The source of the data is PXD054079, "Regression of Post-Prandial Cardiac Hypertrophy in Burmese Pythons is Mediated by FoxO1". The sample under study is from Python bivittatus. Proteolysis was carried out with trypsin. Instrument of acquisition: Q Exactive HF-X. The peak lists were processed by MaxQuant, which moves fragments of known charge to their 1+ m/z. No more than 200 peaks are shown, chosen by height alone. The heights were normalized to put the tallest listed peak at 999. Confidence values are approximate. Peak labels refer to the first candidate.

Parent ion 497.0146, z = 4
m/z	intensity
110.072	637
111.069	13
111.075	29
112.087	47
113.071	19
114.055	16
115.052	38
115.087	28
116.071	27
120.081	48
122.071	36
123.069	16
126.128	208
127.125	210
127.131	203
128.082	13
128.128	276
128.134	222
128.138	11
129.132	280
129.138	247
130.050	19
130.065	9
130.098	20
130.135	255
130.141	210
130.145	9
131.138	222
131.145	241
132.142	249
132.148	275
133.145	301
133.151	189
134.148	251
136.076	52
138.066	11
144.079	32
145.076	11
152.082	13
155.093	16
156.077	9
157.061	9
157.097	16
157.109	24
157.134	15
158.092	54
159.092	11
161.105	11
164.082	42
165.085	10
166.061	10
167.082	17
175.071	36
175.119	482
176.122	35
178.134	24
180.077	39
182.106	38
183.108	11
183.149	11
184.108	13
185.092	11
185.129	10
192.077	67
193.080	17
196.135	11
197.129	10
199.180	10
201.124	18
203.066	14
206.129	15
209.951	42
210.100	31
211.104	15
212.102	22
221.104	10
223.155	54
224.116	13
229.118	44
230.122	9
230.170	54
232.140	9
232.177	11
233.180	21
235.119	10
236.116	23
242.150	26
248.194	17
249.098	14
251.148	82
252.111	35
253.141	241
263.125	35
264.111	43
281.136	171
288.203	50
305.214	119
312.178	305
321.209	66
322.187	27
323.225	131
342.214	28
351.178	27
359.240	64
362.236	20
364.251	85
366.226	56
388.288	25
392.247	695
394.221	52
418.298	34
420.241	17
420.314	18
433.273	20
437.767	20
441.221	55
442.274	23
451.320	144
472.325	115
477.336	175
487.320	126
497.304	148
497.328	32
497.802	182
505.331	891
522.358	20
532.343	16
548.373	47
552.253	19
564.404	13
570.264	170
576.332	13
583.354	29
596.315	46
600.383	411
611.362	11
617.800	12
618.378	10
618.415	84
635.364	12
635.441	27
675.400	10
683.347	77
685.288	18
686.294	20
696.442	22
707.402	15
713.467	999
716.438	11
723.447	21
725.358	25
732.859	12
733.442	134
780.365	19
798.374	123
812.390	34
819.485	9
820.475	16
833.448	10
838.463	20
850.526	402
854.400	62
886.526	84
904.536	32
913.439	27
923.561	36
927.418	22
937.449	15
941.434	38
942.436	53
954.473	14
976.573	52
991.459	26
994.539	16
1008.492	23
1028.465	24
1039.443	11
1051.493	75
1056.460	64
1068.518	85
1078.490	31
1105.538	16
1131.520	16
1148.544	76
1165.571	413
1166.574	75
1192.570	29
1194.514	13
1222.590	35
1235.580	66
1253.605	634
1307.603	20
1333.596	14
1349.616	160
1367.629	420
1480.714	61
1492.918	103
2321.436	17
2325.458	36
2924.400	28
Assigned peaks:
y1	175.119
y2	312.178
y3	441.221
y4	570.264
y5	685.288
y6	798.374
y7	954.473
y8	1068.518
y9	1165.571
y11	1367.629
y12	1480.714
b1	392.247
b2	505.331
b3	618.415
b4	733.442
b5	820.475
y1-H2O	157.109
y1-NH3	158.092
y4-H2O	552.253
y6-H2O	780.365
y7-NH3	937.449
y8-NH3	1051.493
y9-NH3	1148.544
y10-NH3	1235.580
y10-H2O^2+	617.800
y11-H2O	1349.616
b2-H2O	487.320
a1	364.251
a2	477.336
SP-CO internal	157.097
SP-H2O internal	167.082
DS-CO internal	175.071
PN-CO internal	184.108
SP internal	185.092
LD-CO internal	201.124
DS internal	203.066
PN internal	212.102
LD internal	229.118
PNRLD internal	596.315
PNRLDE internal	725.358
imm. H	110.072
imm. R-NH3	112.087
tag ion	305.214
reporter ion	126.128
reporter ion	127.125
reporter ion	127.131
reporter ion	128.128
reporter ion	128.134
reporter ion	128.138
reporter ion	129.132
reporter ion	129.138
reporter ion	130.135
reporter ion	130.141
reporter ion	130.145
reporter ion	131.138
reporter ion	131.145
reporter ion	132.142
reporter ion	132.148
reporter ion	133.145
reporter ion	133.151
reporter ion	134.148
imm. H iso1	111.075
y1 iso1	176.122
LD internal iso1	230.122
y9 iso1	1166.574
Peptide call: (tmtpro)-SLLDSPNRLDEEHR - near certain, 98%
Theoretical neutral mass: 1984.0299 Da | Matched intensity: 59% | Backbone bonds with an ion: 13 of 13 | Protein match: Dystrobrevin alpha isoform X7 (DTNA, A0A9F5IVJ3) | Protein's organism: Python bivittatus